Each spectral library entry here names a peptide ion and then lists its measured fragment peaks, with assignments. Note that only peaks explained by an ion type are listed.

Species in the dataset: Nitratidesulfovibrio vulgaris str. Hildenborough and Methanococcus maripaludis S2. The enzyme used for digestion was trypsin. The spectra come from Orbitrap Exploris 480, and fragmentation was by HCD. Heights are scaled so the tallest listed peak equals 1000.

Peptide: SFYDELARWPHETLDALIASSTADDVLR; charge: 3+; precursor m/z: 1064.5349
(207.1128,88) "a2"
(387.2734,81) "y3"
(502.3036,90) "y4"
(670.3515,108) "y6-H2O"
(688.3612,120) "y6"
(766.3553,136) "b12(2+)"
(766.8583,148) "b12(2+) iso1"
(789.4121,107) "y7"
(816.8813,152) "b13(2+)"
(817.3816,197) "b13(2+) iso1"
(876.4467,171) "y8"
(930.9387,389) "b15(2+)"
(931.4373,669) "b15(2+) iso1"
(963.4784,451) "y9"
(966.4564,543) "b16(2+)"
(966.9560,1000) "b16(2+) iso1"
(982.4671,118) "b8"
(1023.0014,396) "b17(2+)"
(1023.4984,740) "b17(2+) iso1"
(1034.5166,750) "y10"
(1058.8624,117) "prec-NH3(3+)"
(1147.5995,444) "y11"
(1168.5522,166) "b9"
(1260.6830,202) "y12"
(1331.7279,116) "y13"
(1446.7484,93) "y14"
(1447.7416,93) "y14 iso1"
Match confidence: confident

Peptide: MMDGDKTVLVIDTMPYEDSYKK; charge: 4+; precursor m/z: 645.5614
(104.0533,519) "imm. M"
(129.1028,218) "y1-H2O"
(136.0762,73) "imm. Y"
(147.1132,66) "y1"
(185.1658,117) "internal VL-CO"
(213.1608,89) "internal VL"
(217.0831,84) "internal DT"
(229.1195,87) "internal ID"
(235.0944,218) "a2"
(263.0895,75) "b2"
(312.1567,86) "y5-NH3(2+)"
(330.1702,144) "internal IDT"
(515.2502,492) "y8(2+)"
(525.3054,68) "y4"
(580.7708,77) "y9(2+)"
(640.3344,87) "y5"
(688.8074,87) "y11(2+)"
(745.3519,98) "y12(2+)"
(769.3745,138) "y6"
(779.3096,65) "b7"
(878.3783,140) "b8"
(991.4628,197) "b9"
(1029.4935,1000) "y8"
(1090.5319,151) "b10"
(1160.5332,91) "y9"
(1261.5824,56) "y10"
(1376.6093,81) "y11"
Match confidence: confident

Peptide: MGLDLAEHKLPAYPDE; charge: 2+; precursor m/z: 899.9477
(136.0759,61) "imm. Y"
(169.0977,62) "internal PA"
(185.0928,41) "internal PD-CO"
(189.0699,51) "b2"
(213.0876,211) "internal PD"
(263.0880,102) "y2"
(332.1620,76) "internal PAY"
(342.1308,35) "y3-H2O"
(360.1411,1000) "y3"
(417.1819,120) "b4"
(523.2050,172) "y4"
(691.2941,202) "y6"
(720.3729,83) "b13(2+)"
(804.3793,36) "y7"
(826.4120,58) "b15(2+)"
(867.4081,108) "b8"
(932.4726,46) "y8"
(995.5025,147) "b9"
(1069.5333,67) "y9"
(1090.5758,123) "b10-H2O"
(1108.5841,239) "b10"
(1198.5752,42) "y10"
(1269.6174,60) "y11"
(1276.6737,82) "b12"
(1411.7473,43) "a13"
(1412.7532,44) "a13 iso1"
(1439.7411,296) "b13"
Match confidence: fairly confident